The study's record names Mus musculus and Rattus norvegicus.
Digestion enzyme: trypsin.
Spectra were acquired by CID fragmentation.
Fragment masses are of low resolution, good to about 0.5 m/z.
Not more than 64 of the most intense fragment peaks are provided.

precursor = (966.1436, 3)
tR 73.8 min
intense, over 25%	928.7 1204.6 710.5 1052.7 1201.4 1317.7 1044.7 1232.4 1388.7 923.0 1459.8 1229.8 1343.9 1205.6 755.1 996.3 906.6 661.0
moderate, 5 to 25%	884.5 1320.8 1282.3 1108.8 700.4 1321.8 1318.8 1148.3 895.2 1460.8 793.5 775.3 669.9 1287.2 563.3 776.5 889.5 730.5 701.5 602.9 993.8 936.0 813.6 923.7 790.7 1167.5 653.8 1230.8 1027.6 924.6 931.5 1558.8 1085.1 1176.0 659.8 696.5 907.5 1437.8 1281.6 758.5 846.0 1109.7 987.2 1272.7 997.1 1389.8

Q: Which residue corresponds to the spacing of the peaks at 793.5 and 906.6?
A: Here the gap is 113.1, a match for leucine or isoleucine (L/I) with its residue mass of 113.1.

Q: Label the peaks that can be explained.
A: 563.3 -> y5, 602.9 -> y10^2, 661.0 -> b14-18^2, 669.9 -> b14^2, 700.4 -> y6, 710.5 -> b15-18^2, 730.5 -> y13^2, 755.1 -> b16^2, 790.7 -> b17^2, 793.5 -> b9, 813.6 -> y7, 884.5 -> y8, 895.2 -> y16^2, 906.6 -> b10, 907.5 -> b10 13C, 928.7 -> y27^3, 987.2 -> y18-18^2, 996.3 -> y18^2, 1044.7 -> y9, 1052.7 -> y19^2, 1167.5 -> b23^2, 1201.4 -> y22^2, 1204.6 -> y10, 1205.6 -> y10 13C, 1229.8 -> y23^2, 1232.4 -> b24^2, 1272.7 -> b25-18^2, 1281.6 -> b25^2, 1317.7 -> y11, 1318.8 -> y11 13C, 1343.9 -> y26^2, 1388.7 -> y12, 1389.8 -> y12 13C, 1437.8 -> b15, 1459.8 -> y13, 1460.8 -> y13 13C, 1558.8 -> y14

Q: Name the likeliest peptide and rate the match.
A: LPGGNGPSILSDETVAAIC[+57.0215]C[+57.0215]ALHEVTSK, probability 0.99